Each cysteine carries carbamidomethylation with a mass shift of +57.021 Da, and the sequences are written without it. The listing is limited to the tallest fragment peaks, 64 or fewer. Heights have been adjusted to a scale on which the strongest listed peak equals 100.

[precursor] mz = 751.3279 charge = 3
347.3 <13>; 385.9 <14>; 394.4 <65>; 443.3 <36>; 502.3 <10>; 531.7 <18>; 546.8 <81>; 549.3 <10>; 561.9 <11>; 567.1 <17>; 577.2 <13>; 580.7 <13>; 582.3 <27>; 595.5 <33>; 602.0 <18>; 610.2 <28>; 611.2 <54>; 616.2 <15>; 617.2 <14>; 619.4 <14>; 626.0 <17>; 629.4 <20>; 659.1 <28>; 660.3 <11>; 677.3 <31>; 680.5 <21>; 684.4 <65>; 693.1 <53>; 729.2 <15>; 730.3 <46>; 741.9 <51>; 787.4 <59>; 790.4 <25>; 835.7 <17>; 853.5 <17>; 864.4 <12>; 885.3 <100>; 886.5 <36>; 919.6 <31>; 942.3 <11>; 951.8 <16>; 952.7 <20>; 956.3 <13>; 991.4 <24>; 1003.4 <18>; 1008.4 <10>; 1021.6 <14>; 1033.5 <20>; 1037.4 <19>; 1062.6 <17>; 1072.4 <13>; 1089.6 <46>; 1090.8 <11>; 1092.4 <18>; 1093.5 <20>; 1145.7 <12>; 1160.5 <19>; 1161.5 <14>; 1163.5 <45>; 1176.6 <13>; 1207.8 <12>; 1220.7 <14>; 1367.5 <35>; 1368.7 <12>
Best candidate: VPVQGEGEGPAAAGM[Oxidation]PEGM[Oxidation]LS[Phospho]R
Conf.: 99%
PTMs: oxidation on M15, oxidation on M19 and phosphorylation on S21
Mass error: -1.4 ppm
Share of listed intensity explained: 57%
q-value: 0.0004
Fragment assignments:
y5: 659.1
y7: 885.3
y7^2: 443.3
y9: 1089.6
y10: 1160.5
y10^2: 580.7
y11^2: 616.2
y14^2: 729.2
b6: 610.2
b9: 853.5
b12: 1092.4
b12^2: 546.8
b13: 1163.5
b14: 1220.7
b14^2: 611.2
b15: 1367.5
b15^2: 684.4
b20^2: 956.3
y7-H3PO4: 787.4
y9-H3PO4: 991.4
y9-NH3: 1072.4
b11-H2O: 1003.4
b11-H2O^2: 502.3
y7-H3PO4^2 or y6^2: 394.4
b13^2 or a6: 582.3
y4 or b14-H2O^2: 602.0
y5+i: 660.3
y9+i: 1090.8
y10+i: 1161.5
b15+i: 1368.7

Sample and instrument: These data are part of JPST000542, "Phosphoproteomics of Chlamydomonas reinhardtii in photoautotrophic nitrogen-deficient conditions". Sample conditions: organism: Chlamydomonas reinhardtii; material: cells; genotype: wild type; medium: photoautotrophic, nitrogen-deficient, air with 5% CO2. Digest: trypsin. Spectra from LTQ Orbitrap. Fragment masses are of low resolution, good to about 0.5 m/z.